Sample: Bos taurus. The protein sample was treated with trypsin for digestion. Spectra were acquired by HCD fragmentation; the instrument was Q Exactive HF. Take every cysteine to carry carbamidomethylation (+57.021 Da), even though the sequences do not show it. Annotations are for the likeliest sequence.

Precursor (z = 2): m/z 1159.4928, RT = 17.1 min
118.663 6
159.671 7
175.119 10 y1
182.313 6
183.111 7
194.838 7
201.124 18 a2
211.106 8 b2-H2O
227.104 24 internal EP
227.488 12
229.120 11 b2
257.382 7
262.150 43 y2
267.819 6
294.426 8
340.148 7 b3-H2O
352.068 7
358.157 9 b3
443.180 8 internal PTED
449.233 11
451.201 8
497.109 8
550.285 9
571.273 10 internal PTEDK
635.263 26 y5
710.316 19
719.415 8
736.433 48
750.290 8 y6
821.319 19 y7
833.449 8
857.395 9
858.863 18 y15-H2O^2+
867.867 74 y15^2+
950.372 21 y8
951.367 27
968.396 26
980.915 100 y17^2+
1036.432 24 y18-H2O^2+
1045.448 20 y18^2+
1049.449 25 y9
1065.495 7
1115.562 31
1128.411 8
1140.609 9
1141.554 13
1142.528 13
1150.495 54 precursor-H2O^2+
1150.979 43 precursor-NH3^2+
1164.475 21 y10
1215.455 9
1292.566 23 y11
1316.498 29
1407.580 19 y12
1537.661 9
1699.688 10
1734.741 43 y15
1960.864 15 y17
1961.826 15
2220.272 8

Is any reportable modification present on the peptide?
No, none to report.

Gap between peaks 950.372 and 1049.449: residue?
Measured gap 99.077 versus residue mass 99.068: a match to valine (V).

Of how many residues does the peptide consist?
Residue count: 20.

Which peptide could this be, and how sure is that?
EVEPEPTEDKDVEADEEDSR (confidence 99%)

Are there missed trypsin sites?
1; cleavage was missed after K10.

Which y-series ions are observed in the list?
y1, y2, y5, y6, y7, y8, y9, y10, y11, y12, y15, y17 and y18.

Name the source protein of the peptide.
Eukaryotic translation initiation factor 2 subunit 2 (EIF2S2, Q5E9D0), residues 43 to 62.